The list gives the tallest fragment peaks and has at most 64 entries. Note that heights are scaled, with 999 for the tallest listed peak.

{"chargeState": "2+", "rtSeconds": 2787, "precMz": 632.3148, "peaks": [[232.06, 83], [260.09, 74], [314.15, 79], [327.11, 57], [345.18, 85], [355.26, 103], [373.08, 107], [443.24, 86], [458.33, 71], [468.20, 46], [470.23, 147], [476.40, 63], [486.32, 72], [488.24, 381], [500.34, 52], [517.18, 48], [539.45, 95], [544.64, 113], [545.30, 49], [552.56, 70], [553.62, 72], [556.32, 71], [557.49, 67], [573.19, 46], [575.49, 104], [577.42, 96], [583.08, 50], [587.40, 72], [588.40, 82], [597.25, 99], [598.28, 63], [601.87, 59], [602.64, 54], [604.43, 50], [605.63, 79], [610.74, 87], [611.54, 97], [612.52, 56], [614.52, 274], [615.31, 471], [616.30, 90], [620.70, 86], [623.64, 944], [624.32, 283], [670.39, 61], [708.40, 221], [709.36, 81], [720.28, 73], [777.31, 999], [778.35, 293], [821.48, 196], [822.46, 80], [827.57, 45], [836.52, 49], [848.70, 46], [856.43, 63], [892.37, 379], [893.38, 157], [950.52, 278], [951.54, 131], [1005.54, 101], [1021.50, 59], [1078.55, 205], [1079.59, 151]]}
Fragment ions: 476.40 is y4, 577.42 is y5 +T, 708.40 is y6 +M, 821.48 is y7 +I, 950.52 is y8 +E, 1021.50 is y9 +A, 1078.55 is y10 +G, 575.49 is y11^2+ +A, 314.15 is b4, 443.24 is b5 +E, 556.32 is b6 +I, 458.33 is y4-H2O, 670.39 is b7-NH3, 623.64 is prec-H2O^2+, 709.36 is y6 iso1, 822.46 is y7 iso1, 951.54 is y8 iso1, 1079.59 is y10 iso1
Top candidate: NAGAEIMTDLTK
Reliability: 99%
Close rivals: none close
Molecular formula: C52H90N14O20S
Precursor mass error: -2.1 ppm
Explained intensity: 33%
Cleavages seen: 8 of 11
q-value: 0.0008

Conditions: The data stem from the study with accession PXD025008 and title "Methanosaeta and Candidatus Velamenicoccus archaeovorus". The sample: run type: fraction series; organism: Methanosaeta and Candidatus Velamenicoccus archaeovorus (enrichment culture); material: cells; medium: methanogenic medium with limonene as carbon source; fraction: gel slice 01. Protease used: trypsin. MS2 spectra: CID, acquired on LTQ Orbitrap Velos. Fragment m/z values are accurate only to about 0.5.